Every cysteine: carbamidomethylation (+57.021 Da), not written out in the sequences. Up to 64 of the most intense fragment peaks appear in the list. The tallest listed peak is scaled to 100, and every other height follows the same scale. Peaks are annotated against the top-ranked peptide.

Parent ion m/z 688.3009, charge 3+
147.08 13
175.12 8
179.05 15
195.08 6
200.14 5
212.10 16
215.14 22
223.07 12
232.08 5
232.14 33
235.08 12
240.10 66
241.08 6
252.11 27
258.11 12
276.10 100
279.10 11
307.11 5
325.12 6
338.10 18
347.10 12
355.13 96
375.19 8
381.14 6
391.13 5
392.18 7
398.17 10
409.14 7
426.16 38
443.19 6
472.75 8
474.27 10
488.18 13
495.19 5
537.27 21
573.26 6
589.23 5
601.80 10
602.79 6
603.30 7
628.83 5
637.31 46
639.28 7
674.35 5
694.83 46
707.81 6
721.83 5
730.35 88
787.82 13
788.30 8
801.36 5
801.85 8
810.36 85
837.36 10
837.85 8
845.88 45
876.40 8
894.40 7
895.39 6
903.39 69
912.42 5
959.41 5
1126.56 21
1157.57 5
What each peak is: [(175.12, "y1+ +R"), (232.14, "y2+ +G"), (474.27, "y4+ +LE"), (674.35, "y6+ +AE"), (472.75, "y8++ +RN"), (537.27, "y9++ +E"), (601.80, "y10++ +E"), (637.31, "y11++ +A"), (694.83, "y12++ +D"), (730.35, "y13++ +A"), (810.36, "y14++ +C"), (845.88, "y15++ +A"), (903.39, "y16++ +D"), (258.11, "b2+ +EQ"), (721.83, "y13-NH3++"), (801.36, "y14-H2O++"), (801.85, "y14-NH3++"), (240.10, "b2-H2O+"), (241.08, "b2-NH3+"), (355.13, "b3-H2O+"), (426.16, "b4-H2O+"), (232.08, "int. AC"), (347.10, "int. DAC")]
Potential peptides: {"EQDACADAEERNAELEGR": 0.99}
PTMs: only the fixed ones | Molecular formula: C79H127N27O36S | Precursor error: +7.3 ppm | Cleavages seen: 13 of 17 | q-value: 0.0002 | Protein match: Myosin motor domain-containing protein (NEMVEDRAFT_v1g60683, A7RUF8) | Location: 176-193 | Stretches of unproven order: E1-Q2, R11-N12, A13-E14, L15-E16

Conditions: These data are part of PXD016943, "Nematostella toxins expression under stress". Sample source (organism): Nematostella vectensis. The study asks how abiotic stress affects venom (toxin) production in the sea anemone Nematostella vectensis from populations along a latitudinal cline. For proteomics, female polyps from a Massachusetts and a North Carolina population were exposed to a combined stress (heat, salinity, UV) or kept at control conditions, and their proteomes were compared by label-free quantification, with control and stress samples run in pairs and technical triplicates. Cleaved with trypsin. Fragment spectra were generated by HCD and measured on Q Exactive.